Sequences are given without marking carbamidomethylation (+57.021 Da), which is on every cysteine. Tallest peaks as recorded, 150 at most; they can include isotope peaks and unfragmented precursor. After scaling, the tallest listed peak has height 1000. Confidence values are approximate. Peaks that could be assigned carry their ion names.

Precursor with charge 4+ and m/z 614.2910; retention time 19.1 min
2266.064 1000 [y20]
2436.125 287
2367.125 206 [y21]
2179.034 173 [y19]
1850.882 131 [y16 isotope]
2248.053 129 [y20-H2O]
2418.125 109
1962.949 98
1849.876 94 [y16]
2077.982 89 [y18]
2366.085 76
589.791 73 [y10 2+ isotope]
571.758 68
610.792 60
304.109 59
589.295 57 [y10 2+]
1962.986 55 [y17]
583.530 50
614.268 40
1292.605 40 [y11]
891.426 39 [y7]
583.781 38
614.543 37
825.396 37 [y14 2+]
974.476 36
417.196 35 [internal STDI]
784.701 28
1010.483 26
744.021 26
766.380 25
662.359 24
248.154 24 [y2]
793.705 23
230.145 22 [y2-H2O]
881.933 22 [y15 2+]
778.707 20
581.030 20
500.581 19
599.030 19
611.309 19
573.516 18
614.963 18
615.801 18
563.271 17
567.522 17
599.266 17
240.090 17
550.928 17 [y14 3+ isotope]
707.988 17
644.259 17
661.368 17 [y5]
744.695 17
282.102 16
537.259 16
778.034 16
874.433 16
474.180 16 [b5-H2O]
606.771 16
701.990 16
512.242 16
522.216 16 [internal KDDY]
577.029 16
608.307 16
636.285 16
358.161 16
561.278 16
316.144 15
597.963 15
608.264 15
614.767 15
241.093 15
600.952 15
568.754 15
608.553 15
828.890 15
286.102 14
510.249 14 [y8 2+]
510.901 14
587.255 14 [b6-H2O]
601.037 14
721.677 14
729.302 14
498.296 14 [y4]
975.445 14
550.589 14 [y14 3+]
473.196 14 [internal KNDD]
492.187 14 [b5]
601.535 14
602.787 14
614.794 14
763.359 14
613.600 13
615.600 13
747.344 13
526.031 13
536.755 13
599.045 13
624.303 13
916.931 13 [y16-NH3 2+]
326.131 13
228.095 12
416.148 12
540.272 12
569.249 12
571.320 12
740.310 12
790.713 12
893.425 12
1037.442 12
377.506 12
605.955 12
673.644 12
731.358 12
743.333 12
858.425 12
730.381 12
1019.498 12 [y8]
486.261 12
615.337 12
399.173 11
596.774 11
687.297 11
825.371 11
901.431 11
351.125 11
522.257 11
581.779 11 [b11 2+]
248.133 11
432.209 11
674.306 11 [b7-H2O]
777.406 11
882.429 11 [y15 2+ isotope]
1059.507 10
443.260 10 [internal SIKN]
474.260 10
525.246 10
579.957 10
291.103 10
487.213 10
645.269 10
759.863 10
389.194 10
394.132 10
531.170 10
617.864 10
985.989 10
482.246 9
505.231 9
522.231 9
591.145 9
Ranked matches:
#1 STSTDISIKNDDGTKDDYHLTK (99%)
Molecular formula: C102H164N28O42
Theoretical neutral mass: 2453.1558 Da
Share of listed intensity explained: 50%
Bonds covered: 15 of 21
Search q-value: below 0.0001
Measured neutral mass: 2453.135 Da

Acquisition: Digestion protease: trypsin.